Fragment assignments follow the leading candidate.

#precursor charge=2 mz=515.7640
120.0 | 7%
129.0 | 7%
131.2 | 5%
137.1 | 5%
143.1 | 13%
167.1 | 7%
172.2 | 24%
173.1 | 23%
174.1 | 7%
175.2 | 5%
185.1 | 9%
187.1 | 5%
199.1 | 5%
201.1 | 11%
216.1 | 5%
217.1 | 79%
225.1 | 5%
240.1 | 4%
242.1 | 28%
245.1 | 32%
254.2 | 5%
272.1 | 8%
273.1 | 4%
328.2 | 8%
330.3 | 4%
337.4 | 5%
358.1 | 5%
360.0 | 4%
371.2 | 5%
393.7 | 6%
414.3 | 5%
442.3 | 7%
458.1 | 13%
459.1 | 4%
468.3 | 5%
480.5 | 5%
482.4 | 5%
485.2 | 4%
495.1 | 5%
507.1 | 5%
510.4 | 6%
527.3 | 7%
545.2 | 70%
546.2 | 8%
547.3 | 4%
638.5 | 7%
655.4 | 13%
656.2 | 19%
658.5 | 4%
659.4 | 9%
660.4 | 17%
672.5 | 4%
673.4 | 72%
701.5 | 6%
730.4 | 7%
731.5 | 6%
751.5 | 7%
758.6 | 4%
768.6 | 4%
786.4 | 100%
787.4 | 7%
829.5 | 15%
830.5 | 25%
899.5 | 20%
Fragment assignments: 185.1: y1, 242.1: y2, 371.2: y3, 458.1: y4, 545.2: y5, 673.4: y6, 786.4: y7, 393.7: y7++, 899.5: y8, 245.1: b2, 358.1: b3, 660.4: b6, 167.1: y1-H2O, 225.1: y2-NH3, 527.3: y5-H2O, 655.4: y6-H2O, 656.2: y6-NH3, 468.3: b4-H2O, 217.1: a2, 330.3: a3, 459.1: y4 iso1, 546.2: y5 iso1, 787.4: y7 iso1
Assignment: MLLQSSEGR[Label:13C(6)15N(4)]
Match probability: 99%
Modifications: a heavy SILAC label on R9
Monoisotopic mass: 1029.5152 Da
Precursor mass error: -1.7 ppm
Explained intensity: 64%
Bond coverage: 8 of 8
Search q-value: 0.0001
Precursor neutral mass: 1029.513 Da

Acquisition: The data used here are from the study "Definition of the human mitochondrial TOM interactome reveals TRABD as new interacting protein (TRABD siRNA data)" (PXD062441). Source species: Homo sapiens. Sample conditions: strain: HEK293 Flp-In T-REx; material: whole cell lysate; medium: SILAC DMEM high glucose with 10% dialyzed FBS; time: 72 h after siRNA transfection; silac mix: TRABD siRNA versus non-targeting siRNA. Digestion protease: trypsin. Peptides were fragmented with HCD and the spectra were recorded on Orbitrap Ascend. MS2 resolution: low (0.5 m/z tolerance).